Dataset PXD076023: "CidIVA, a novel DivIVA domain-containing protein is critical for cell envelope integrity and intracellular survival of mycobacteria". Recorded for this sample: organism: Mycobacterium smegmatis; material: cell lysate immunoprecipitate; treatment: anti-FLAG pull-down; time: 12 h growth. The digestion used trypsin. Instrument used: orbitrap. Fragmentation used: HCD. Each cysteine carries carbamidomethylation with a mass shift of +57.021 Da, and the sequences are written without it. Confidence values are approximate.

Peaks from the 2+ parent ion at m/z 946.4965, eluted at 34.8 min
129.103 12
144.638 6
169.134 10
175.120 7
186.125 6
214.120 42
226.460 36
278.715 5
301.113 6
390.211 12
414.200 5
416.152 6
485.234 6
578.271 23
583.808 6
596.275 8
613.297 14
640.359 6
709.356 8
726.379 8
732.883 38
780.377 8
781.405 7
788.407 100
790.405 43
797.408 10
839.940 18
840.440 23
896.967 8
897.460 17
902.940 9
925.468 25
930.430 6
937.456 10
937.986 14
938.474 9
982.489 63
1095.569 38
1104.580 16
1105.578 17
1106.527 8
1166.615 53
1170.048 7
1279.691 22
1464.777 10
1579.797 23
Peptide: VNVN(deam)GGAIAIGHPIGMSGAR (prob. 99%)
PTMs: deamidation on N4
Precursor mass error: +2.7 ppm
Intensity explained: 83%
Cleavages seen: 14 of 19
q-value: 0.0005
Precursor neutral mass: 1890.978 Da
Ion assignments:
| m/z | ion |
|---|---|
| 175.120 | y1 |
| 186.125 | a2 |
| 214.120 | b2 |
| 301.113 | int N(deam)GGA |
| 390.211 | y4 |
| 485.234 | b5 |
| 578.271 | y6 |
| 583.808 | y12²⁺ |
| 596.275 | b7-NH3 |
| 613.297 | b7 |
| 640.359 | y13²⁺ |
| 709.356 | b8-NH3 |
| 726.379 | b8 |
| 732.883 | y16²⁺ |
| 780.377 | b9-NH3 |
| 781.405 | y17-H2O²⁺ |
| 788.407 | y8 |
| 790.405 | y17²⁺ |
| 797.408 | b9 |
| 839.940 | y18²⁺ |
| 840.440 | y18²⁺ M+1 |
| 896.967 | y19²⁺ |
| 925.468 | y9 |
| 937.986 | p-NH3²⁺ |
| 982.489 | y10 |
| 1095.569 | y11 |
| 1104.580 | b12 |
| 1105.578 | b12 M+1 |
| 1166.615 | y12 |
| 1279.691 | y13 |
| 1464.777 | y16 |
| 1579.797 | y17 |